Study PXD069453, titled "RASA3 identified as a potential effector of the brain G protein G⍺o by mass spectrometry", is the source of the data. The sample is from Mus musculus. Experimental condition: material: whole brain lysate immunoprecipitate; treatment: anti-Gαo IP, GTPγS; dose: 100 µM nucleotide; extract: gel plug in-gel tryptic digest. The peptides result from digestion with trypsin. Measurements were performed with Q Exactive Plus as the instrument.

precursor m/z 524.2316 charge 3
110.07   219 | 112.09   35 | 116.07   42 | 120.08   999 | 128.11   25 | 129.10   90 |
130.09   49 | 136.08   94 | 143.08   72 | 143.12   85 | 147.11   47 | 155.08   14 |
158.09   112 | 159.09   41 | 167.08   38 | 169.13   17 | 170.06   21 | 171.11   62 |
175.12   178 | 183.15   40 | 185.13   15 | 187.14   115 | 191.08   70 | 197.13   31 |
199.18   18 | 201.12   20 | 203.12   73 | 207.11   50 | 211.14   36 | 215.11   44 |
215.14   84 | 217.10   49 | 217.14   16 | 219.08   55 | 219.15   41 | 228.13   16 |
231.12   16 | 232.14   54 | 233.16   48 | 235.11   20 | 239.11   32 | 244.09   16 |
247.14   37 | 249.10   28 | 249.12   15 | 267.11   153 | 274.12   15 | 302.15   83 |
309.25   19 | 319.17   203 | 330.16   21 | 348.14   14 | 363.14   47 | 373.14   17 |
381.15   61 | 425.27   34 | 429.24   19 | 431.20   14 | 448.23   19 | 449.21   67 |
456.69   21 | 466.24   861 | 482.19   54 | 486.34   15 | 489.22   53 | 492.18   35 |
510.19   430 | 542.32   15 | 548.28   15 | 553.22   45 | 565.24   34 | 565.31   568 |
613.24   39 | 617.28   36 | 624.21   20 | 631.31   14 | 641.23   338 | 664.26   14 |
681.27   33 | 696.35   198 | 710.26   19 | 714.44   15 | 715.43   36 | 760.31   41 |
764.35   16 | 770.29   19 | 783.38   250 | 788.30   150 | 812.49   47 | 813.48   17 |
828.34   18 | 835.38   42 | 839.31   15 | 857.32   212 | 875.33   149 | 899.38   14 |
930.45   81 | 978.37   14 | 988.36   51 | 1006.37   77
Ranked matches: {"HENEMFSMVFSGR": "near certain, 99%"}
PTMs: none; Elemental formula: C67H99N19O21S2; Error: +1.6 ppm; Explained intensity: 78%; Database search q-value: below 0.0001; Source protein: V-type proton ATPase 116 kDa subunit a 1 (Atp6v0a1, Q9Z1G4); Protein positions: 442-454; Protein's organism: Mus musculus; Precursor neutral mass: 1569.673 Da
Peak labels: 120.08: Imm-F; 466.24: y4; 565.31: y5; 510.19: b4; 641.23: b5; 783.38: y7; 110.07: Imm-H; 857.32: b7-H2O; 319.17: y3; 696.35: y6; 175.12: y1; 267.11: b2; 788.30: b6; 875.33: b7; 158.09: y1-NH3; 302.15: y3-NH3; 930.45: y8; 1006.37: b8; 203.12: MV-CO internal; 191.08: SM-CO internal; 449.21: y4-NH3; 381.15: b3; 219.08: SM internal; 232.14: y2; 482.19: a4; 988.36: b8-H2O; 207.11: FS-CO internal; 217.10: FS-H2O internal; 363.14: b3-H2O; 553.22: b9++; 215.11: y2-NH3; 219.15: VF-CO internal; 760.31: a6; 613.24: a5; 247.14: VF internal; 112.09: Imm-R-NH3; 492.18: b4-H2O; 239.11: a2; 249.10: b2-H2O; 624.21: b5-NH3; 235.11: FS internal; 448.23: y4-H2O; 770.29: b6-H2O; 373.14: ENE internal; 244.09: EN internal; 231.12: MV internal; 548.28: y5-NH3; 978.37: a8